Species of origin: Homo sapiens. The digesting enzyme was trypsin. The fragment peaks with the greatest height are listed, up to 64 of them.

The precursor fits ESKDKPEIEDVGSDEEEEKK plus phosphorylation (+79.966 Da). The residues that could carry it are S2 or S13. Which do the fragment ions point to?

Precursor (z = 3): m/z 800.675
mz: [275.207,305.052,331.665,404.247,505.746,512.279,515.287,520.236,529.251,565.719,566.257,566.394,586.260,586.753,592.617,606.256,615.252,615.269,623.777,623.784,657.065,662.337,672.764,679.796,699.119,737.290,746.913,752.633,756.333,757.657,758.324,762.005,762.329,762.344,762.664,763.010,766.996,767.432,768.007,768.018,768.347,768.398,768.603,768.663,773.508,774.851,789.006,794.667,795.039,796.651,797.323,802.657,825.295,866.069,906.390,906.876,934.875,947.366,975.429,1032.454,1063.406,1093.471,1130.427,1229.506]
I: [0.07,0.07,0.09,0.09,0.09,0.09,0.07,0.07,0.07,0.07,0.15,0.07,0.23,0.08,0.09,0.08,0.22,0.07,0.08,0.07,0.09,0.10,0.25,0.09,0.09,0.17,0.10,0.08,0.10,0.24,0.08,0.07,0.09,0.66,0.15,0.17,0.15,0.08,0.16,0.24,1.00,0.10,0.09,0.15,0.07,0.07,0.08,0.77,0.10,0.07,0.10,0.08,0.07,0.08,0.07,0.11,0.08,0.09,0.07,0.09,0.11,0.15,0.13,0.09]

Site = S13; peptide = ESKDKPEIEDVGS(ph)DEEEEKK. Agreement with y10++ at 615.252, y11++ at 672.764 and y12++ at 737.290 is found for S13 but not for S2.

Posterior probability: 90%
Peak assignments:
275.21 → y2
404.25 → y3
662.34 → y5
331.67 → y5++
906.39 → y7
1130.43 → y9
565.72 → y9++
1229.51 → y10
615.25 → y10++
672.76 → y11++
737.29 → y12++
906.88 → y15++
1063.41 → b18++
515.29 → y4-H2O
975.43 → y8-H3PO4
1032.45 → y9-H3PO4
566.26 → y10-H3PO4++
606.26 → y10-H2O++
623.78 → y11-H3PO4++
756.33 → b14-H3PO4++
768.02 → precursor-H3PO4+++
794.67 → precursor-H2O+++